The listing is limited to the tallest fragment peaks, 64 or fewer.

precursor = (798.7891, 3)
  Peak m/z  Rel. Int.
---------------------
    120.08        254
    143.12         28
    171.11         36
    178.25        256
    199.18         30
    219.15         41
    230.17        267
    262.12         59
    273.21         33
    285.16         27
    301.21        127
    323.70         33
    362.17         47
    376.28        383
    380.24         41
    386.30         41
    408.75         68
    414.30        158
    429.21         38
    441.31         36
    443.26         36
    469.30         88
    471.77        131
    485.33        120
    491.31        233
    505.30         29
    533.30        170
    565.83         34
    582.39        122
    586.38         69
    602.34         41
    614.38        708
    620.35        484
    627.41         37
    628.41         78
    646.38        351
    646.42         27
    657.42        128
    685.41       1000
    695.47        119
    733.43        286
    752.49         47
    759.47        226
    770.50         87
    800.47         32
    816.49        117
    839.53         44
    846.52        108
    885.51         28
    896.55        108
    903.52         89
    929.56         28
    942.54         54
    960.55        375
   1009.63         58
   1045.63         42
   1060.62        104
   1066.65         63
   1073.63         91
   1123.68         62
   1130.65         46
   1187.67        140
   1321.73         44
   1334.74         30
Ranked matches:
#1 [TMT6plex]-M[Oxidation]GVILGSGLGGFVDLIEDK[TMT6plex] (99%)
Error: +7.2 ppm | Intensity explained: 59% | Cleavages seen: 15 of 18 | Source protein: Purine nucleoside phosphorylase (Dhaf_3448, B8FPN4) | Protein positions: 28-46 | Observed mass: 2393.345 Da | Peptide ends: one end was not made by the enzyme
Peak assignments: imm F = 120.08, int LG-CO = 143.12, int LG = 171.11, intact tag = 230.17, int GGF = 262.12, int GLGG = 285.16, int FVD = 362.17, y1 = 376.28, b3-CH4SO = 469.30, y2 = 491.31, a3 = 505.30, b3 = 533.30, b4-CH4SO = 582.39, y3-H2O = 602.34, y3 = 620.35, b4 = 646.38, b5-CH4SO = 695.47, y4 = 733.43, b6-CH4SO = 752.49, b5 = 759.47, b6 = 816.49, b7-CH4SO = 839.53, y5 = 846.52, b7-H2O = 885.51, b8-CH4SO = 896.55, b7 = 903.52, b8-H2O = 942.54, b8 = 960.55, b9-CH4SO = 1009.63, a9 = 1045.63, y7 = 1060.62, b10-CH4SO = 1066.65, b9 = 1073.63, b11-CH4SO = 1123.68, b10 = 1130.65, b11 = 1187.67, y10 = 1321.73, b12 = 1334.74

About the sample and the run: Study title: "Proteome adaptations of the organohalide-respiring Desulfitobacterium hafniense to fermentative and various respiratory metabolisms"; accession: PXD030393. This one is from Desulfitobacterium hafniense DCB-2. The sample: strain: DCB-2; material: cells; extract: OFF-Gel peptide fraction; fraction: 01. The proteins were cleaved with trypsin. Setup: Orbitrap Fusion Lumos, HCD.